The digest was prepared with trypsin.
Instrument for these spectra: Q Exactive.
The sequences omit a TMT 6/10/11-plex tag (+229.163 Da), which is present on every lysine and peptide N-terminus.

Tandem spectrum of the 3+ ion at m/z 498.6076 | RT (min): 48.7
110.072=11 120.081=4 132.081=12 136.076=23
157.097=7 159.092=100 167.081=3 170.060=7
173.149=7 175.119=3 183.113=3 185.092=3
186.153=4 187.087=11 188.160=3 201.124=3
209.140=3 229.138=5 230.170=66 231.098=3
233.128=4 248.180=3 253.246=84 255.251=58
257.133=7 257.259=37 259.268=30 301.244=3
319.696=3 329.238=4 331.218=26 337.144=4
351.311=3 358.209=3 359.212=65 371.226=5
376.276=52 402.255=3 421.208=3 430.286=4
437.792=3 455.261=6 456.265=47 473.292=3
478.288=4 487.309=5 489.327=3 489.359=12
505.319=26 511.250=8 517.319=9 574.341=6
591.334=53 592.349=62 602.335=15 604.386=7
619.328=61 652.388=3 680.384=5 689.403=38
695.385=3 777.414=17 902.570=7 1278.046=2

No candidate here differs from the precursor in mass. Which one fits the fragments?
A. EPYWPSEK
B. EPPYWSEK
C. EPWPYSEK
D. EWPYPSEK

Best fit: A

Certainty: 99%
Interpreted peaks: 159.092 Imm-W, 230.170 whole tag, 359.212 b1+, 592.349 y3+, 619.328 b3+, 591.334 a3+, 376.276 y1+, 456.265 b2+, 689.403 y4+, 331.218 a1+, 505.319 y2+, 136.076 Imm-Y, 157.097 internal PS-CO, 574.341 y3-H2O+, 487.309 y2-H2O+, 185.092 internal PS, 167.081 internal PS-H2O